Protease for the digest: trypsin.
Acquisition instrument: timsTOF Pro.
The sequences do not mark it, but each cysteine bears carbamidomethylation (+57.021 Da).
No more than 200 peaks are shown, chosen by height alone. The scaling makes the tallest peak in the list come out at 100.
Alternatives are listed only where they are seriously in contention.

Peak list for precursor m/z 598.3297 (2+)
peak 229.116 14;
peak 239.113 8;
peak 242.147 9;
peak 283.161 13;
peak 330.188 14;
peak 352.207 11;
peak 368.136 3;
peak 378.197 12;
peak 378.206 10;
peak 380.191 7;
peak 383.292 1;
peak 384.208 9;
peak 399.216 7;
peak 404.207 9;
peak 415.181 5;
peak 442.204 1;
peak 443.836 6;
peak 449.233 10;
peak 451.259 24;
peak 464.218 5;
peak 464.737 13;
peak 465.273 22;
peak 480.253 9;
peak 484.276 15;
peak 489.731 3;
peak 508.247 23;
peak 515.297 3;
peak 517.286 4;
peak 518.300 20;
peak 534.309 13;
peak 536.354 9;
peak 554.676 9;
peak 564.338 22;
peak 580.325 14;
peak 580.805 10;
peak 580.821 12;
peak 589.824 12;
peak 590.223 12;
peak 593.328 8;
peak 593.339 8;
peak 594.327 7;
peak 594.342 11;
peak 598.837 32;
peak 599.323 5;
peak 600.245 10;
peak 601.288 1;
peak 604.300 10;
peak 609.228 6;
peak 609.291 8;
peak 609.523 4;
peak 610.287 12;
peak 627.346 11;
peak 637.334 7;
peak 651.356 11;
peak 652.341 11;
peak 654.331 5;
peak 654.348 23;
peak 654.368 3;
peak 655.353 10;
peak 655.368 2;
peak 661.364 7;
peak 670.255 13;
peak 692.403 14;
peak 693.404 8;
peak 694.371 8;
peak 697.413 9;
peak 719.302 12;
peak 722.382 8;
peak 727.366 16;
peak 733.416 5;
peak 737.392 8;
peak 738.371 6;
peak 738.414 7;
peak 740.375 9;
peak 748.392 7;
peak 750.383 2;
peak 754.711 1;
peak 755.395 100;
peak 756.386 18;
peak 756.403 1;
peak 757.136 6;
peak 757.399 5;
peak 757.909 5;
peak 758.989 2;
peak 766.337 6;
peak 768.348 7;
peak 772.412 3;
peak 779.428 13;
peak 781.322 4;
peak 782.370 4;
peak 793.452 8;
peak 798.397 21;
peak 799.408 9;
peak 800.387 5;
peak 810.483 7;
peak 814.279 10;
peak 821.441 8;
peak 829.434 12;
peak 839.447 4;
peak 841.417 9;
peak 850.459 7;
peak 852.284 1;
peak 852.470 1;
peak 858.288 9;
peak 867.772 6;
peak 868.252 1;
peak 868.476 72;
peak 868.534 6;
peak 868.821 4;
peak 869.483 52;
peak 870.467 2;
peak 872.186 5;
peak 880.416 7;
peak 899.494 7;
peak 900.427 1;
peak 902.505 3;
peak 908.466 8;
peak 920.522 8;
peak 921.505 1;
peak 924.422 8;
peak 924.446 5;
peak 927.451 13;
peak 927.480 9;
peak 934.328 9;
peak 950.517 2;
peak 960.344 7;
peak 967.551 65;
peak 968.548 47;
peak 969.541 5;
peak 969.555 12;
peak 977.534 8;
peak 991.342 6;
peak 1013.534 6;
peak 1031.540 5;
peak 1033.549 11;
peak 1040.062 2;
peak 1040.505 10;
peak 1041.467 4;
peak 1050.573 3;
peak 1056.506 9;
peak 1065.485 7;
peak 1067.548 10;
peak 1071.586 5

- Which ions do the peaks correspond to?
  404.207 = y3 +QEK, 517.286 = y4 +L, 654.348 = y5 +H, 755.395 = y6 +T, 378.206 = y6^2, 868.476 = y7 +L, 967.551 = y8 +V, 484.276 = y8^2, 229.116 = b2 +EV, 920.522 = b8, 637.334 = y5-NH3, 737.392 = y6-H2O, 738.371 = y6-NH3, 850.459 = y7-H2O, 950.517 = y8-NH3, 661.364 = b6-H2O, 902.505 = b8-H2O, 1031.540 = b9-H2O, 589.824 = p-NH3^2, 451.259 = int. VLTH, 465.273 = int. LTHL, 480.253 = int. THLQ, 508.247 = int. HLQE, 655.353 = y5+i, 756.403 = y6+i, 869.483 = y7+i, 968.548 = y8+i, 969.555 = y8+2i

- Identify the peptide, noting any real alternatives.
  EVVLTHLQEK, almost certain

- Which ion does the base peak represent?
  At m/z 755.395 the ion is y6, which denotes the last 6 residues (THLQEK), charge 1+.

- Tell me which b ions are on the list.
  b2 and b8.